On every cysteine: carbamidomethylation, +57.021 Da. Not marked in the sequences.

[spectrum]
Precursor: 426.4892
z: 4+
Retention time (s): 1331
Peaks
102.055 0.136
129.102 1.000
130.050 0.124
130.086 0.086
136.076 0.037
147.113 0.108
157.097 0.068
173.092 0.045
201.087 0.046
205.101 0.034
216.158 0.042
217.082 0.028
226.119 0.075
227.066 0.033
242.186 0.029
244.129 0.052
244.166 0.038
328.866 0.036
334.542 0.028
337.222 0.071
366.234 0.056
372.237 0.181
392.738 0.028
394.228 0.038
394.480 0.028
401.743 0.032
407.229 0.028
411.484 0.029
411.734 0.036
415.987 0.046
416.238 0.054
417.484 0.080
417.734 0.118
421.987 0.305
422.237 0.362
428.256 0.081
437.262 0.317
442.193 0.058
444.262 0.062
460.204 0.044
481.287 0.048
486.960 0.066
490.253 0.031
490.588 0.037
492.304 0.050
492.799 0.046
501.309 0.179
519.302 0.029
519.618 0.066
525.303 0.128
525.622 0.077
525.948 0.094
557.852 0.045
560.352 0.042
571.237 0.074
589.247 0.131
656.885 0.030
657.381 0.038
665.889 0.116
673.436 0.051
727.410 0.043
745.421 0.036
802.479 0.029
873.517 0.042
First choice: (+42.01)-SDKSELKAELERKK
Estimated confidence: 99%
Runners-up: n/a
PTMs: acetylation on the N-terminus
Calculated mass: 1701.9261 Da
Mass error: +0.9 ppm
Protein match: Cytoplasmic dynein 1 intermediate chain 2 (DYNC1I2, Q13409)
Neutral mass: 1701.928 Da
Order not shown by the fragments: R12-K13
Peak assignments: {"y1": 147.113, "y3^2+": 216.158, "y4": 560.352, "y5": 673.436, "y5^2+": 337.222, "y6": 802.479, "y6^2+": 401.743, "y7": 873.517, "y7^2+": 437.262, "y8^2+": 501.309, "y8^3+": 334.542, "y9^2+": 557.852, "y9^3+": 372.237, "y11^2+": 665.889, "y11^3+": 444.262, "y12^3+": 486.960, "y13^3+": 525.303, "y13^4+": 394.228, "b1": 130.050, "b4": 460.204, "b5": 589.247, "b13^3+": 519.618, "y1-18": 129.102, "y1-17": 130.086, "y6-18^2+": 392.738, "y7-18^2+": 428.256, "y8-18^2+": 492.304, "y8-17^2+": 492.799, "y11-18^2+": 656.885, "y11-17^2+": 657.381, "b2-18": 227.066, "b4-18": 442.193, "b5-18": 571.237, "a1": 102.055, "a2": 217.082, "precursor-18^4+": 421.987, "precursor-17^4+": 422.237, "internal AE-28": 173.092, "internal AE": 201.087, "internal LK": 242.186, "internal DK": 244.129, "y13^4+ M+1": 394.480}

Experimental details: Organism of origin: Homo sapiens. Recorded for this sample: strain: K562; material: cytoplasmic fraction; extract: total protein; method: nanoLC-MS/MS Q Exactive Plus, data-dependent. Protease for the digest: trypsin. Ions fragmented via HCD.